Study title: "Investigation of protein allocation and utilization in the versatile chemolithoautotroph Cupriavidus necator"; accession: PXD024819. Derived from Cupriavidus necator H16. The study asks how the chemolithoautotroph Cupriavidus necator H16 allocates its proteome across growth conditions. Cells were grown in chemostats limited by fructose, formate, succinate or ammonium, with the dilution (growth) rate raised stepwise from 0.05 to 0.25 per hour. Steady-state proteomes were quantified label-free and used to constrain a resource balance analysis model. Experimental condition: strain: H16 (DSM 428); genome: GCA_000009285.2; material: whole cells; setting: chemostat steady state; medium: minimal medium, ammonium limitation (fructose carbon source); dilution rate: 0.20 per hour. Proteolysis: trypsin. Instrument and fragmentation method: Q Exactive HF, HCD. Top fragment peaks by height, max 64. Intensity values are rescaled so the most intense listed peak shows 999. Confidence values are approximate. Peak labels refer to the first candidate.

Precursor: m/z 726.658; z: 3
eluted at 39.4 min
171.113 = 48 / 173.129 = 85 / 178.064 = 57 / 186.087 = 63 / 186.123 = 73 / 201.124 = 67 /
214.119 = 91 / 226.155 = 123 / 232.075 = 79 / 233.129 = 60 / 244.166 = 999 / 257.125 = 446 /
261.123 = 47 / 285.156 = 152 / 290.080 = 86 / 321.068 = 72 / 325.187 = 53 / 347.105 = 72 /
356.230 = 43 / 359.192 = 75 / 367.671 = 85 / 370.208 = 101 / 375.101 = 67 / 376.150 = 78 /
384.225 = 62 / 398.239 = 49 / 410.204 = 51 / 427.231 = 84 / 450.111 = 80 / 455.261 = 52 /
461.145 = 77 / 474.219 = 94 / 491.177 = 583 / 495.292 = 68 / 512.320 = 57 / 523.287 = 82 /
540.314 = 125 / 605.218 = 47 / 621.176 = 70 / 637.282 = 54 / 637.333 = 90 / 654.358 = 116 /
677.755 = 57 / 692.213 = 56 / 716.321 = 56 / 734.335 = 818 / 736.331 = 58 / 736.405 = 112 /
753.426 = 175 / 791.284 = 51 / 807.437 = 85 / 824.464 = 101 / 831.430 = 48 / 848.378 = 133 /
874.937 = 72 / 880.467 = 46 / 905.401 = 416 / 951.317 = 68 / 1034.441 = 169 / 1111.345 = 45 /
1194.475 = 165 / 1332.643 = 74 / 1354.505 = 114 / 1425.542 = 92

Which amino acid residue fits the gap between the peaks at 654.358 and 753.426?
It works out to 99.068, which fits valine (V) (residue mass 99.068).

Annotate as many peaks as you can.
internal-LG = 171.113 | internal-GQ = 186.087 | internal-NV-CO = 186.123 | internal-NV = 214.119 | y2-H2O = 226.155 | internal-AC[Carbamidomethyl] = 232.075 | internal-PY-CO = 233.129 | y2 = 244.166 | b3 = 257.125 | internal-PY = 261.123 | internal-GLN = 285.156 | internal-C[Carbamidomethyl]E = 290.080 | internal-C[Carbamidomethyl]C[Carbamidomethyl] = 321.068 | internal-C[Carbamidomethyl]EG = 347.105 | y3 = 359.192 | y6²⁺ = 367.671 | b4 = 370.208 | internal-PYD = 376.150 | internal-GLNV = 384.225 | internal-LGLN = 398.239 | b5-NH3 = 410.204 | b5 = 427.231 | internal-C[Carbamidomethyl]C[Carbamidomethyl]E = 450.111 | internal-C[Carbamidomethyl]EGN = 461.145 | y4 = 474.219 | internal-VAC[Carbamidomethyl]C[Carbamidomethyl] = 491.177 | a6 = 512.320 | b6-NH3 = 523.287 | b6 = 540.314 | y5 = 637.282 | b7-NH3 = 637.333 | b7 = 654.358 | y11²⁺ = 677.755 | y6-H2O = 716.321 | y6 = 734.335 | b8-NH3 = 736.405 | b8 = 753.426 | b9-NH3 = 807.437 | b9 = 824.464 | y7 = 848.378 | y8 = 905.401 | y9 = 1034.441 | y10 = 1194.475 | y11 = 1354.505 | y12 = 1425.542

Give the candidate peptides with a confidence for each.
1) AGQLGLNVAC[Carbamidomethyl]C[Carbamidomethyl]EGNPYDDPK - 0.99

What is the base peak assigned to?
Peak m/z 244.166 -> y2: the last 2 residues (PK), charge 1+.